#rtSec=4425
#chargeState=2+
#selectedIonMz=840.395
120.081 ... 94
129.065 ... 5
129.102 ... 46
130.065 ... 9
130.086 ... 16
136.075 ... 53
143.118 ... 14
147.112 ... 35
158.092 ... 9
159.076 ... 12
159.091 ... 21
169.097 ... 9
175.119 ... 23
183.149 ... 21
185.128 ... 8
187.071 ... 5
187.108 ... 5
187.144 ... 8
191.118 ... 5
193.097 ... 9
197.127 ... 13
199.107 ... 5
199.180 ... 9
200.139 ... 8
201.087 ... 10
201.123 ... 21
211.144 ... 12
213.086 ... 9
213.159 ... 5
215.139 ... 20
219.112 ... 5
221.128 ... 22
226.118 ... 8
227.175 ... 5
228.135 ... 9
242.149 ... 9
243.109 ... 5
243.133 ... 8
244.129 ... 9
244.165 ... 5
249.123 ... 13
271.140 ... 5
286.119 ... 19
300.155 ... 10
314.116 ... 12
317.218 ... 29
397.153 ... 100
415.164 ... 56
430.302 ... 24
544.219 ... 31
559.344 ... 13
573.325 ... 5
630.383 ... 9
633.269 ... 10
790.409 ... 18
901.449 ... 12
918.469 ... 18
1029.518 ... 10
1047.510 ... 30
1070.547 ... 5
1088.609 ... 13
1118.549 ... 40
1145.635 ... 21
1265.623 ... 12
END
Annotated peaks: 397.153 b4-H2O | 120.081 Imm-F | 415.164 b4 | 129.102 y1-H2O | 1118.549 y10 | 147.112 y1 | 544.219 b5-H2O | 1047.510 y9 | 317.218 y3 | 430.302 y4 | 221.128 TF-CO internal | 215.139 IT internal | 286.119 a3 | 790.409 y7 | 918.469 y8 | 130.086 y1-NH3 | 559.344 y5 | 197.127 IT-H2O internal | 249.123 TF internal | 1265.623 y11 | 314.116 b3 | 901.449 y8-NH3 | 633.269 b6 | 201.087 AE internal | 300.155 ELG internal | 630.383 y6 | 187.144 IT-CO internal | 243.133 EL internal | 191.118 FA-CO internal | 219.112 FA internal
Candidate: C[Pyro-carbamidomethyl]GITFAEQC[Carbamidomethyl]AELGIK, probability 70%
Precursor neutral mass: 1678.775 Da

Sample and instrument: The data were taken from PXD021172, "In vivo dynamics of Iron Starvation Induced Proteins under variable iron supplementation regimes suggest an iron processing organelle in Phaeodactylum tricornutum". The biological material was derived from Phaeodactylum tricornutum. Cells grown in Mf medium, then 3 days iron-deficient ± 1 µM Ga(III)-DFCH; sonication with digitonin, acetone precipitation, trypsin digestion, ZipTip desalting; nanoLC C18 50 cm, 2 h gradient, Q Exactive Plus, HCD Top20 DDA. Sample details: material: cells. Proteins were digested with trypsin. Instrument of acquisition: Q Exactive Plus.